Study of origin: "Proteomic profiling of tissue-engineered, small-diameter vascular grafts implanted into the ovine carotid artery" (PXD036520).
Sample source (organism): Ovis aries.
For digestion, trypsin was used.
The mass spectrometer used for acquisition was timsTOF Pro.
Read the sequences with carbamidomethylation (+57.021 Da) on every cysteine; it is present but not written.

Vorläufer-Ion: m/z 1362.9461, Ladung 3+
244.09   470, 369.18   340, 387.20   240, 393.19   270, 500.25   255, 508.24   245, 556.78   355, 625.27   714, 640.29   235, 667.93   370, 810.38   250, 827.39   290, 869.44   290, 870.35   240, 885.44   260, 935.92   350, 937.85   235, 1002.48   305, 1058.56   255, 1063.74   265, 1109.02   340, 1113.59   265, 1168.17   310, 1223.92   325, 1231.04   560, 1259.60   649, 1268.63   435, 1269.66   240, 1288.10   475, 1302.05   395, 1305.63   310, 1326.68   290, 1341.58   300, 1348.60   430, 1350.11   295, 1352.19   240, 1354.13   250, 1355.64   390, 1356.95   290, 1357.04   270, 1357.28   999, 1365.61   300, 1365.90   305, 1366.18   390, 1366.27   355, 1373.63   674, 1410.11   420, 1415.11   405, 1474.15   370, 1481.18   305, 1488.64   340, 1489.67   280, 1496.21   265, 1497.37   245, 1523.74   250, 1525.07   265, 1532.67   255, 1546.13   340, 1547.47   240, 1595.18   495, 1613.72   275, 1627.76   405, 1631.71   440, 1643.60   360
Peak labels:
* 244.09 = ADG internal
* 369.18 = b4-17
* 393.19 = y3
* 500.25 = b5
* 625.27 = y5
* 827.39 = b8
* 885.44 = y7
* 1109.02 = y20^2
* 1268.63 = b12
* 1355.64 = y11-18
* 1356.95 = p-18^3
* 1357.28 = p-17^3
* 1365.61 = b13-18
* 1373.63 = y11
* 1410.11 = y25^2
* 1474.15 = y26^2
* 1595.18 = y28^2
* 1627.76 = b15
Candidates:
  SLGQNPTEAELQDMINEVDADGN[Deamidated]GTIDFPEFLTMM[Oxidation]AR: tentative
  SLGQNPTEAELQDMINEVDADGN[Deamidated]GTIDFPEFLTM[Oxidation]MAR: doubtful
  SLGQNPTEAELQDMIN[Deamidated]EVDADGNGTIDFPEFLTMM[Oxidation]AR: doubtful
Measured neutral mass: 4085.816 Da